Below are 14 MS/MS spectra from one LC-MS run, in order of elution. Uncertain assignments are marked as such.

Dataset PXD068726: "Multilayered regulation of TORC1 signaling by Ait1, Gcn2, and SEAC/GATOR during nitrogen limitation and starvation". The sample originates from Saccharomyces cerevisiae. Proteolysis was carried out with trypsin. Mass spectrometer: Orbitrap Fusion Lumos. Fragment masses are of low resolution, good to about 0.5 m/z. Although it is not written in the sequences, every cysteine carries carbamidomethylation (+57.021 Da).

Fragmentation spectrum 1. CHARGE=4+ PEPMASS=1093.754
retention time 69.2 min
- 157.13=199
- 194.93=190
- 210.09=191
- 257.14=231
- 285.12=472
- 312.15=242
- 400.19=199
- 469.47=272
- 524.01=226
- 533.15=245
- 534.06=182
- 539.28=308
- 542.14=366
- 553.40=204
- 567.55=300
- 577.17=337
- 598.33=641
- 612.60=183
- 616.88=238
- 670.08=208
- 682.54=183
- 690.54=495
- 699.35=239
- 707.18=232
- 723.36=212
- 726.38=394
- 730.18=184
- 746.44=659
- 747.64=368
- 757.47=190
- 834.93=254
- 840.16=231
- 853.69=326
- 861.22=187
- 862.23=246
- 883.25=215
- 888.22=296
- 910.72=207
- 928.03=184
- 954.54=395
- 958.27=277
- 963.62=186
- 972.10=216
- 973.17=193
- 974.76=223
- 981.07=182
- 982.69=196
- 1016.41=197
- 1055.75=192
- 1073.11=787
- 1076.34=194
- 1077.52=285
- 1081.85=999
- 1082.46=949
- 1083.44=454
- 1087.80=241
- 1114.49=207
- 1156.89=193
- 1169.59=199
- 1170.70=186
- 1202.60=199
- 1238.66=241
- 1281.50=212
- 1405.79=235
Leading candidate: RQPTDQNNQSNLN[Deamidated]GGNNTQQPGTNSHYNNTNTDNVSGLTR 0.25; RQPTDQNNQSNLNGGNNTQQPGTNSHYNNTNTDN[Deamidated]VSGLTR 0.15; RQPTDQNNQ[Deamidated]SNLNGGNNTQQPGTNSHYNNTNTDNVSGLTR 0.10; RQPTDQNNQSNLNGGNNTQQPGTN[Deamidated]SHYNNTNTDNVSGLTR 0.05
Neutral mass: 4370.987 Da
Annotated peaks, taking the likeliest candidate: {"157.13": "y1-H2O", "257.14": "a2", "285.12": "b2", "533.15": "y5", "542.14": "b9++", "598.33": "b5", "726.38": "b6", "746.44": "y7", "747.64": "y7 isotope", "853.69": "y15++", "954.54": "b8", "1076.34": "y10", "1081.85": "y20++", "1082.46": "b9", "1083.44": "b9 isotope", "1169.59": "b10", "1405.79": "y13"}

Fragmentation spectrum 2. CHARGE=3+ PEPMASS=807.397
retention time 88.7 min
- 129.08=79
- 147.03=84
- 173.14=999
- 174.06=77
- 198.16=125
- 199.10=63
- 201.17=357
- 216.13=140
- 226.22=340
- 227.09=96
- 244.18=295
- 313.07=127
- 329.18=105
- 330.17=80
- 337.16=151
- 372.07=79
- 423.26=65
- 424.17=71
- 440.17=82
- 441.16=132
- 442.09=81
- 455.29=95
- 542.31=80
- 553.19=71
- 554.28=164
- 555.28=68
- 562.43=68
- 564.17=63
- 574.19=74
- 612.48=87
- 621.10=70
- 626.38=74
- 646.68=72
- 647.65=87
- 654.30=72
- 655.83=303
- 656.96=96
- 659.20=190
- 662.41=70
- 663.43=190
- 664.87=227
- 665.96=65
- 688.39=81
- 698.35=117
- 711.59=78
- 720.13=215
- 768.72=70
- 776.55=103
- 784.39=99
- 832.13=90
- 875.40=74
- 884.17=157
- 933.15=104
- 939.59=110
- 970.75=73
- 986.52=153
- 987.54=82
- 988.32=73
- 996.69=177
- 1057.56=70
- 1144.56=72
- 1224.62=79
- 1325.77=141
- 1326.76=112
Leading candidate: SIEPQSQIITTSSNHSNALS[Phospho]PK at M+1 0.75; SIEPQSQIITTSSNHS[Phospho]NALSPK at M+1 0.15
From protein: Mediator of replication checkpoint protein 1 (MRC1, P25588)
Position in protein: 196-217
Protein's organism: Saccharomyces cerevisiae
Neutral mass: 2419.169 Da (M+1 peak)
Annotated peaks, taking the likeliest candidate: {"129.08": "y1-H2O", "147.03": "y1", "173.14": "a2", "201.17": "b2", "226.22": "y2-H2O", "244.18": "y2", "562.43": "y11-H3PO4++", "663.43": "y13-H3PO4++", "698.35": "y7-H3PO4", "720.13": "y14-H3PO4++", "776.55": "y15-H3PO4++", "884.17": "y17-H3PO4++", "933.15": "y17++", "939.59": "b18-H2O++", "1224.62": "y12-H3PO4"}

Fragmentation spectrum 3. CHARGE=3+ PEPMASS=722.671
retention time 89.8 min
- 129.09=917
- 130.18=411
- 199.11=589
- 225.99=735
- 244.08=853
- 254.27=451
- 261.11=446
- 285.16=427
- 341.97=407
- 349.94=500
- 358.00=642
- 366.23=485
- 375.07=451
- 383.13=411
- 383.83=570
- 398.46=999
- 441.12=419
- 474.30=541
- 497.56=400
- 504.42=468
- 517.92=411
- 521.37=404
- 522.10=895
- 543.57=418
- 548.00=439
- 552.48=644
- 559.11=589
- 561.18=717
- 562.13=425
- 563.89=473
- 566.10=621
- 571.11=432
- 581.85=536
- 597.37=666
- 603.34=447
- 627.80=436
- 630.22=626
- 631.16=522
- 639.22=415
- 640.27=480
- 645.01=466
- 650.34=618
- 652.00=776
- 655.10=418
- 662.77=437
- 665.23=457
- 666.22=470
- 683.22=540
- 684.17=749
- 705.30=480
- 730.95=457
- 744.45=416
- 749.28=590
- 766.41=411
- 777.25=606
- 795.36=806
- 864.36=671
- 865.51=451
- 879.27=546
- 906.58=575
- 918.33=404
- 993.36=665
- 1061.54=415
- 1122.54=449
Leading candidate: ENENLTTQIENNDQFNNK at M+1 0.99
Monoisotopic mass: 2163.9669 Da
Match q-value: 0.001
From protein: CRE-binding bZIP protein SKO1 (SKO1, Q02100)
Position in protein: 354-371
Protein's organism: Saccharomyces cerevisiae
Neutral mass: 2164.991 Da (M+1 peak)
Order not shown by the fragments: E1-N2, E3-I9, N12-D13, N17-K18
Annotated peaks: {"244.08": "b2", "261.11": "y2", "375.07": "y3", "522.10": "y4", "650.34": "y5", "879.27": "y7", "993.36": "y8", "1122.54": "y9"}

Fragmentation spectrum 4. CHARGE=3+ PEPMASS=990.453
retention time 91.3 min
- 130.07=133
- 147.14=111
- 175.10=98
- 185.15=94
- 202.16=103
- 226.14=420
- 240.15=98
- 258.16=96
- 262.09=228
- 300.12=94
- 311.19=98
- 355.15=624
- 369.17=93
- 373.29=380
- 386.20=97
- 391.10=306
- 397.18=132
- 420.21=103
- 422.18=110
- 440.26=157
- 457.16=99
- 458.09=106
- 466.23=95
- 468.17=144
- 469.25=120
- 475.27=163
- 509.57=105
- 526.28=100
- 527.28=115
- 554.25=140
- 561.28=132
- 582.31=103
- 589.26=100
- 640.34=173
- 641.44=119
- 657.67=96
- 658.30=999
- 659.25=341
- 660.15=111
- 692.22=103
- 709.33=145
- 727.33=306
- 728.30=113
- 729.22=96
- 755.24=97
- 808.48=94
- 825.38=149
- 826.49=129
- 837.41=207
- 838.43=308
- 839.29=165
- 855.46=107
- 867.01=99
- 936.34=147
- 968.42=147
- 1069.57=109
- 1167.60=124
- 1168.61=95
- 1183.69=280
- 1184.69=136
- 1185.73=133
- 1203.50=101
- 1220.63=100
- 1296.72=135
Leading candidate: TTSNANSSGTANNPQEINTIQS[Phospho]PGIEDK at M+1 0.99
Monoisotopic mass: 2967.3095 Da
From protein: Serine/threonine-protein kinase AKL1 (AKL1, P38080)
Position in protein: 437-464
Protein's organism: Saccharomyces cerevisiae
Neutral mass: 2968.337 Da (M+1 peak)
Order not shown by the fragments: T1-A5, S7-N13, P14-N18, T19-Q21, G24-I25
Annotated peaks: {"130.07": "y1-NH3", "147.14": "y1", "175.10": "a2", "185.15": "b2-H2O", "262.09": "y2", "386.20": "b4-H2O", "391.10": "y3", "457.16": "b5-H2O", "475.27": "b5", "561.28": "y5", "589.26": "b6", "640.34": "y6-H2O", "658.30": "y6", "727.33": "y7-H3PO4", "728.30": "y7-H3PO4 isotope", "825.38": "y7", "855.46": "y8-H3PO4", "936.34": "y8-NH3", "968.42": "y9-H3PO4", "1069.57": "y10-H3PO4", "1167.60": "y10", "1168.61": "y10 isotope", "1203.50": "b13-NH3", "1220.63": "b13", "1296.72": "y12-H3PO4"}

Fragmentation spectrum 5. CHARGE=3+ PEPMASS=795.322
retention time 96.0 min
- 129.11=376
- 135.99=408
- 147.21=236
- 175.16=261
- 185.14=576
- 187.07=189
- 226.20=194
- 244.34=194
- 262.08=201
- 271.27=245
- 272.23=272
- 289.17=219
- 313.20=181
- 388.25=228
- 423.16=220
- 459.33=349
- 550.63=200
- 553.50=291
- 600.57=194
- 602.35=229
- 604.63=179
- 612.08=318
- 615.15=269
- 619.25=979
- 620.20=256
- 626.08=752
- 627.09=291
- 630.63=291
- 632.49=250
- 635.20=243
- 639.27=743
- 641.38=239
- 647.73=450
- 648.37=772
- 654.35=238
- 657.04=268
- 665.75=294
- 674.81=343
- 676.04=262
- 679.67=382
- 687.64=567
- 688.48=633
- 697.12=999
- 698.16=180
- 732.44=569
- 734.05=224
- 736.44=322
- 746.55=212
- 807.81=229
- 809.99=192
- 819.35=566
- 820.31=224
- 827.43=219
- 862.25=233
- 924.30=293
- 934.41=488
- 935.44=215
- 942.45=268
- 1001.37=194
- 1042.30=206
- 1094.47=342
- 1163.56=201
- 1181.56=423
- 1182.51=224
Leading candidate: GAGGGSSAGN[Deamidated]GS[Phospho]VYSCDSLCAVNR 0.90
Monoisotopic mass: 2382.9206 Da
From protein: Putative Xaa-Pro aminopeptidase FRA1 (FRA1, Q07825)
Position in protein: 78-101
Protein's organism: Saccharomyces cerevisiae
Neutral mass: 2382.944 Da
Order not shown by the fragments: G1-A2, G3-Y14
Annotated peaks: {"129.11": "b2", "135.99": "immonium Y", "175.16": "y1", "271.27": "y2-H2O", "272.23": "y2-NH3 or a5", "289.17": "y2", "388.25": "y3", "459.33": "y4", "553.50": "b14-H3PO4++", "602.35": "b9 or b14++", "619.25": "y5", "620.20": "y5 isotope", "732.44": "y6", "819.35": "y7", "820.31": "y7 isotope", "924.30": "b12-NH3", "934.41": "y8", "935.44": "y8 isotope", "942.45": "b13-H3PO4", "1094.47": "y9", "1163.56": "y10-H2O", "1181.56": "y10", "1182.51": "y10 isotope"}

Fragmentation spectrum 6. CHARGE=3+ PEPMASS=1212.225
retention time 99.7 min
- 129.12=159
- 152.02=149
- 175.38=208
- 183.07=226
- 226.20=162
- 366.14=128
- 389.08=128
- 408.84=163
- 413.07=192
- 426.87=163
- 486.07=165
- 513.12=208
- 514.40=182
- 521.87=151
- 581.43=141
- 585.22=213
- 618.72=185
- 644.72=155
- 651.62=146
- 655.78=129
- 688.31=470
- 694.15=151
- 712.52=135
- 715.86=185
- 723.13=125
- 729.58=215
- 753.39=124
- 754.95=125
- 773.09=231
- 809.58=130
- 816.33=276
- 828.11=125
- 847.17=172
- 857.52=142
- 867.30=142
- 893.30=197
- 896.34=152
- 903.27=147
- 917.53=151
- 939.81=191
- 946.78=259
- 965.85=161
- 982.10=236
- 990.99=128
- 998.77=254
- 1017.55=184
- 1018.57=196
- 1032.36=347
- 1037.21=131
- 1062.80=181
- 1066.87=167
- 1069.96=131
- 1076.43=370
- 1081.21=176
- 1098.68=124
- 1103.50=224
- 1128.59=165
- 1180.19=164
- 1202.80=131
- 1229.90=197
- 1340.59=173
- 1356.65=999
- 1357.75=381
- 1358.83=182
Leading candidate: ENAEYERKT[Phospho]PGDEETTTFVPLENSQPSDTIR at M+1 0.50; ENAEY[Phospho]ERKTPGDEETTTFVPLENSQPSDTIR at M+1 0.10; ENAEYERKTPGDEETT[Phospho]TFVPLENSQPSDTIR at M+1 0.10; ENAEYERKTPGDEET[Phospho]TTFVPLENSQPSDTIR at M+1 0.10
Neutral mass: 3633.653 Da (M+1 peak)
Annotated peaks, taking the likeliest candidate: {"389.08": "y3", "408.84": "y7++", "688.31": "y6", "816.33": "y7", "903.27": "y16++ or y8", "965.85": "b16++", "1017.55": "y9", "1103.50": "b9-H3PO4", "1128.59": "y10-H2O", "1356.65": "y12", "1357.75": "y12 isotope"}

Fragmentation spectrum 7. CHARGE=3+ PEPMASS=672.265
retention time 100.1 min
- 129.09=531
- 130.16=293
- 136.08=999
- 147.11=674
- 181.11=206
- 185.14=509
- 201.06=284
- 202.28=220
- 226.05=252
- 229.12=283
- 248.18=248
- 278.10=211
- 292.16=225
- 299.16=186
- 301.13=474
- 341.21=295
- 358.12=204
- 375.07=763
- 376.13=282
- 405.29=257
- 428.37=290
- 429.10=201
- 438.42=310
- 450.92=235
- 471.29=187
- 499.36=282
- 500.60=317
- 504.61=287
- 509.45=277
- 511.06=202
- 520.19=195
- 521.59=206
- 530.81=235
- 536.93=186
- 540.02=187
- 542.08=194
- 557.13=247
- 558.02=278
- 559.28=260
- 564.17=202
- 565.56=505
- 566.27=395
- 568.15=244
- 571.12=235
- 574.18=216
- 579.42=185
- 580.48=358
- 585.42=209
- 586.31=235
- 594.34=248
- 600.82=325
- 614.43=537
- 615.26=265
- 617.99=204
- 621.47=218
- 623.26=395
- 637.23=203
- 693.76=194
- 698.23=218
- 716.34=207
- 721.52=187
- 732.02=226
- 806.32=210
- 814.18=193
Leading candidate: HYS[Phospho]DDDDSSYQFVPMK at M+1 0.40; HYSDDDDS[Phospho]SYQFVPMK at M+1 0.25; HYSDDDDSS[Phospho]YQFVPMK at M+1 0.15; HYSDDDDSSY[Phospho]QFVPMK at M+1 0.05
From protein: Protein SPA2 (SPA2, P23201)
Position in protein: 1261-1276
Protein's organism: Saccharomyces cerevisiae
Neutral mass: 2013.773 Da (M+1 peak)
Annotated peaks, taking the likeliest candidate: {"129.09": "y1-H2O", "136.08": "immonium Y", "147.11": "y1", "278.10": "y2", "292.16": "b4++", "301.13": "b2", "358.12": "b6-H3PO4++ or y3-NH3", "375.07": "y3", "500.60": "y8++", "621.47": "y5", "698.23": "b5", "716.34": "y12++"}

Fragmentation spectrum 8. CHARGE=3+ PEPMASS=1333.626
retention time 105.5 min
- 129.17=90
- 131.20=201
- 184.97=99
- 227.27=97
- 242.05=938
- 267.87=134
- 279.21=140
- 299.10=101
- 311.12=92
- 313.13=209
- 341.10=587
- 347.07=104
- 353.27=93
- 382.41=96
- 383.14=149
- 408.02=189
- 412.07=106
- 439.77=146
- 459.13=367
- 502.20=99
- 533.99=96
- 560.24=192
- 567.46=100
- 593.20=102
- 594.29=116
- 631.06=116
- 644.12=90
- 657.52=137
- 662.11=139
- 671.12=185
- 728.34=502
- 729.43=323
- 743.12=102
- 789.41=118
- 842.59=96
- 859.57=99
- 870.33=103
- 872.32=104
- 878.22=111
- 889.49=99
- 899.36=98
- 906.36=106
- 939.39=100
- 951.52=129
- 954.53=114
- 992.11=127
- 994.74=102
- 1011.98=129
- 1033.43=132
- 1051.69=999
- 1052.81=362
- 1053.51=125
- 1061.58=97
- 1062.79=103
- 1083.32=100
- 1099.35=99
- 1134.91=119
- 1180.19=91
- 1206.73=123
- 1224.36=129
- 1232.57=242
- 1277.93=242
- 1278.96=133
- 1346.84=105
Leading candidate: IQVATTTYEDNVTPQTDDNFVSNS[Phospho]PEPPEPATPSKK at M+1 0.75; IQVATTTYEDNVTPQTDDNFVS[Phospho]NSPEPPEPATPSKK at M+1 0.10
From protein: Origin recognition complex subunit 2 (ORC2, P32833)
Position in protein: 143-178
Protein's organism: Saccharomyces cerevisiae
Neutral mass: 3997.856 Da (M+1 peak)
Annotated peaks, taking the likeliest candidate: {"242.05": "b2", "313.13": "a3", "341.10": "b3", "412.07": "b4", "459.13": "y4", "560.24": "y5", "728.34": "y7", "954.53": "y9 or y18-H3PO4++", "1011.98": "y19-H3PO4++", "1051.69": "y10 or y19-H2O++", "1232.57": "y23-H3PO4++"}

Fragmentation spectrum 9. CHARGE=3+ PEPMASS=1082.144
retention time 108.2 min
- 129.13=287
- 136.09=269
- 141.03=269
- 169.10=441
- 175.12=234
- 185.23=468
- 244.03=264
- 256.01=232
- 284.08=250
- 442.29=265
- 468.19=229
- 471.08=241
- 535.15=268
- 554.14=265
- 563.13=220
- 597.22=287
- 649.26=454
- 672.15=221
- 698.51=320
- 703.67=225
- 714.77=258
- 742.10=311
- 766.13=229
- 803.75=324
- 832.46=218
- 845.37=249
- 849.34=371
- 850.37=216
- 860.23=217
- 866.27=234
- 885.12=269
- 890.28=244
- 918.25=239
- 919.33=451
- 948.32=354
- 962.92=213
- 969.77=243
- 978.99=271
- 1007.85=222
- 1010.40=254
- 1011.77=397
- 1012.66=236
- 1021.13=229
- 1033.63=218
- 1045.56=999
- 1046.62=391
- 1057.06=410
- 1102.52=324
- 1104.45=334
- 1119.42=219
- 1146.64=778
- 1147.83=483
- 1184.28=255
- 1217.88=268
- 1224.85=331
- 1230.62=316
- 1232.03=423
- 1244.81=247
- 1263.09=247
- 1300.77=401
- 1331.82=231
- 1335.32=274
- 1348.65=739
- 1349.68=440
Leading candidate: LVPADSDEEEYETS[Phospho]HISDTPVSLSSANDR at M+1 0.35; LVPADSDEEEYET[Phospho]SHISDTPVSLSSANDR at M+1 0.20; LVPADS[Phospho]DEEEYETSHISDTPVSLSSANDR at M+1 0.20; LVPADSDEEEY[Phospho]ETSHISDTPVSLSSANDR at M+1 0.05
From protein: DNA repair protein RAD7 (RAD7, P06779)
Position in protein: 102-130
Protein's organism: Saccharomyces cerevisiae
Neutral mass: 3243.410 Da (M+1 peak)
Annotated peaks, taking the likeliest candidate: {"136.09": "immonium Y", "175.12": "y1", "185.23": "a2", "649.26": "y6", "698.51": "b7", "832.46": "y8-NH3", "849.34": "y8", "850.37": "y8 isotope", "885.12": "y17-H3PO4++", "948.32": "y9 or b16++", "978.99": "y26+++", "1045.56": "y10", "1046.62": "y10 isotope", "1146.64": "y11", "1147.83": "y11 isotope", "1224.85": "y22-H3PO4++", "1230.62": "b11-H2O", "1348.65": "y13", "1349.68": "y13 isotope"}

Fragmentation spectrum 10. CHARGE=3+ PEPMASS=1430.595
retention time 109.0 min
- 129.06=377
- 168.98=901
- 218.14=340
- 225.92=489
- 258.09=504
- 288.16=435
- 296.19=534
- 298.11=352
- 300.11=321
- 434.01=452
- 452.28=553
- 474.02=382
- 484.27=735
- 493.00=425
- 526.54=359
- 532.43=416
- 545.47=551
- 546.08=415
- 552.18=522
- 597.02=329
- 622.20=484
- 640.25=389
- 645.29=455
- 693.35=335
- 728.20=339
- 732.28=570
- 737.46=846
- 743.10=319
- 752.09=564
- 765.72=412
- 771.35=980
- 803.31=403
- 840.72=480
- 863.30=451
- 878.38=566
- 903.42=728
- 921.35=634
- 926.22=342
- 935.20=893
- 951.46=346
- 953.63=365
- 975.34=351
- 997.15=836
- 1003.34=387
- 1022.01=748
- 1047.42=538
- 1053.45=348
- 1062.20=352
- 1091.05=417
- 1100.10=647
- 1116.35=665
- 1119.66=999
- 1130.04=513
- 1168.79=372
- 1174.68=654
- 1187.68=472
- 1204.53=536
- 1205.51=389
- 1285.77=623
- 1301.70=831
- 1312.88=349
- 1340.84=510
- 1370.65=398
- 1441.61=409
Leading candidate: ENEPVAEVADENKMPEDT[Phospho]TDVEQVAS[Phospho]PNDNESNPSEAK at M+1 0.45; ENEPVAEVADENKMPEDTT[Phospho]DVEQVAS[Phospho]PNDNESNPSEAK at M+1 0.40
From protein: Chitin biosynthesis protein CHS5 (CHS5, Q12114)
Position in protein: 287-324
Protein's organism: Saccharomyces cerevisiae
Neutral mass: 4288.763 Da (M+1 peak)
Annotated peaks, taking the likeliest candidate: {"218.14": "y2", "434.01": "y4", "640.25": "b6", "645.29": "y6", "732.28": "y7", "975.34": "y9", "1204.53": "y11", "1205.51": "y11 isotope", "1301.70": "y12", "1370.65": "y13-H3PO4", "1441.61": "y14-H3PO4"}

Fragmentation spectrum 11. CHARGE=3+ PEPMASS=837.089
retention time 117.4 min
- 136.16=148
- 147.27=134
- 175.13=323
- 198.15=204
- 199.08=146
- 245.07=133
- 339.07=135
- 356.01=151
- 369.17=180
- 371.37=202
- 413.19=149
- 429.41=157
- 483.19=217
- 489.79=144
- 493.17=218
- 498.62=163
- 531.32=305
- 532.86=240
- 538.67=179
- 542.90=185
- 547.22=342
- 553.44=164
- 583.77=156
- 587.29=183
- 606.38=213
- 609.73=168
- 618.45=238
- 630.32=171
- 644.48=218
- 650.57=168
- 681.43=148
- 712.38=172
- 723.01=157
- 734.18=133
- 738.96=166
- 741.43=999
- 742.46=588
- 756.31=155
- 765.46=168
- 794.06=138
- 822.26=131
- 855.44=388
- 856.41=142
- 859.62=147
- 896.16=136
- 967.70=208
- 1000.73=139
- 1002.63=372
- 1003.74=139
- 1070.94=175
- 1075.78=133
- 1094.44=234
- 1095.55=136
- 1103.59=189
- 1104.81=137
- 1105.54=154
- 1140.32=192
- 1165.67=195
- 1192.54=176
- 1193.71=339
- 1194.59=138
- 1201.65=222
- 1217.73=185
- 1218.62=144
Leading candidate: S[Phospho]NSTSPRPSVVVNTFNPINIER at M+1 0.70; SNS[Phospho]TSPRPSVVVNTFNPINIER at M+1 0.20; SNSTS[Phospho]PRPSVVVNTFNPINIER at M+1 0.05
From protein: Phosphopantothenoylcysteine decarboxylase subunit VHS3 (VHS3, Q08438)
Position in protein: 221-242
Protein's organism: Saccharomyces cerevisiae
Neutral mass: 2508.245 Da (M+1 peak)
Annotated peaks, taking the likeliest candidate: {"175.13": "y1", "369.17": "b3", "371.37": "y6++", "531.32": "y4", "547.22": "b10++", "644.48": "y5", "712.38": "b7-H3PO4", "741.43": "y6", "742.46": "y6 isotope", "855.44": "y7", "856.41": "y7 isotope", "1002.63": "y8", "1003.74": "y8 isotope", "1070.94": "y19++", "1103.59": "y9", "1192.54": "b11", "1193.71": "b12-H3PO4", "1194.59": "b12-H3PO4 isotope", "1217.73": "y10", "1218.62": "y10 isotope"}

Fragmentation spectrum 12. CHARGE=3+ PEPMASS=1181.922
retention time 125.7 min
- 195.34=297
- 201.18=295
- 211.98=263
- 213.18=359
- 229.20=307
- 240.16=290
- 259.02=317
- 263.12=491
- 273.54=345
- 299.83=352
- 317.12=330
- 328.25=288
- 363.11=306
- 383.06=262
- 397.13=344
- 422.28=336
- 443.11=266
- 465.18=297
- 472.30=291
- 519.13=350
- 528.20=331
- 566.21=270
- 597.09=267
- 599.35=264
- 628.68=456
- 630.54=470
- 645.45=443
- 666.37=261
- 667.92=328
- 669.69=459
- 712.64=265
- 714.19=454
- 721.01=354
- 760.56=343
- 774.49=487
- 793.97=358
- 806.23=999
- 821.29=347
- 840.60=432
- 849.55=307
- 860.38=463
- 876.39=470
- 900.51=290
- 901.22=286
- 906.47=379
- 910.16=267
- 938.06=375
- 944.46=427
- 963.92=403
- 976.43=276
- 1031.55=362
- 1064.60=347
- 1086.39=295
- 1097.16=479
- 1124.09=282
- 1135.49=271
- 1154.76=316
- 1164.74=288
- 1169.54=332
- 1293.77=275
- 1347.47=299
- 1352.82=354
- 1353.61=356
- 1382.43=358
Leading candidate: KPPVS[Phospho]DTNNNGNNSVLNDLVESPINANTGNILK at M+1 0.30; KPPVSDT[Phospho]NNNGNNSVLNDLVESPINANTGNILK at M+1 0.10; KPPVSDTNNNGNNSVLNDLVES[Phospho]PINANTGNILK at M+1 0.05; KPPVSDTNNNGNNS[Phospho]VLNDLVESPINANTGNILK at M+1 0.05
Neutral mass: 3542.744 Da (M+1 peak)
Annotated peaks, taking the likeliest candidate: {"211.98": "b4++", "422.28": "b4", "645.45": "y6", "667.92": "b13-H3PO4++", "760.56": "b14++", "849.55": "y16++", "906.47": "y17++", "944.46": "y9", "1154.76": "y11"}

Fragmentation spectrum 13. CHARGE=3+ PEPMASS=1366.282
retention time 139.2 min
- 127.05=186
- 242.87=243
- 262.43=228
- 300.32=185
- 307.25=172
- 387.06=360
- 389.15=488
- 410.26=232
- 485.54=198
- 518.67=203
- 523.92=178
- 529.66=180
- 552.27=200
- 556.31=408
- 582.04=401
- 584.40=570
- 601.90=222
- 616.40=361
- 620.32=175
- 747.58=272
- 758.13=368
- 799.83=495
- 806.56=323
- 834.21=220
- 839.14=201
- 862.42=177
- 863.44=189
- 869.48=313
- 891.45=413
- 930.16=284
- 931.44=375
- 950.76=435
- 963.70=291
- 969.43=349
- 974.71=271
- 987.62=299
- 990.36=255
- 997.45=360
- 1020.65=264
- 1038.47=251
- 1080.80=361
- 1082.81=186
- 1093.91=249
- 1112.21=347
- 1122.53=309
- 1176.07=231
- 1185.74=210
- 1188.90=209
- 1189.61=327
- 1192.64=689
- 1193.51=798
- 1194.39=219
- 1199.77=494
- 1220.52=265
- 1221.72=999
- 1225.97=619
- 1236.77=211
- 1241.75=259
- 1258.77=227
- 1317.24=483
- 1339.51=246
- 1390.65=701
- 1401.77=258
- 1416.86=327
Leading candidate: RQISVYDQMVPVISDEGPNFFADPSSDTNTS[Phospho]NDQNK at M+1 0.30; RQISVYDQMVPVISDEGPNFFADPSSDT[Phospho]NTSNDQNK at M+1 0.10; RQISVYDQMVPVISDEGPNFFADPSSDTNT[Phospho]SNDQNK at M+1 0.10; RQISVYDQMVPVISDEGPNFFADPSS[Phospho]DTNTSNDQNK at M+1 0.10
Neutral mass: 4095.824 Da (M+1 peak)
Annotated peaks, taking the likeliest candidate: {"389.15": "y3", "485.54": "b4", "584.40": "b5", "747.58": "b6", "862.42": "b7", "931.44": "b16++", "990.36": "b8", "1220.52": "b10", "1390.65": "y12", "1416.86": "b12"}

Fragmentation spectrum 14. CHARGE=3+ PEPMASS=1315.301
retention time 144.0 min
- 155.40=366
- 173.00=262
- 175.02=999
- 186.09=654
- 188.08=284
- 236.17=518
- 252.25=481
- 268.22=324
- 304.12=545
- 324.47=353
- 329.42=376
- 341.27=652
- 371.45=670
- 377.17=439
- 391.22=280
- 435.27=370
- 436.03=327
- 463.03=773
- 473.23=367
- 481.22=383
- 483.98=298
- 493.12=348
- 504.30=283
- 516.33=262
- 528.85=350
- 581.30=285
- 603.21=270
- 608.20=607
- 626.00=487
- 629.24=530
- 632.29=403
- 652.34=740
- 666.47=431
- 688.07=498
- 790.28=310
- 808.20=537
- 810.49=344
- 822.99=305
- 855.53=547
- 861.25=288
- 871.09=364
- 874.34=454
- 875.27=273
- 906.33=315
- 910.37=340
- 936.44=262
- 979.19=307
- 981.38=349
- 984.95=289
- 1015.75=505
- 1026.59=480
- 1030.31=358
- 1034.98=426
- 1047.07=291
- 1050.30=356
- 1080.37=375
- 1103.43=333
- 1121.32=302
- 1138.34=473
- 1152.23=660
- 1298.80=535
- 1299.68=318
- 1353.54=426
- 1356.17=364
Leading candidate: not identified
Neutral mass: 3942.881 Da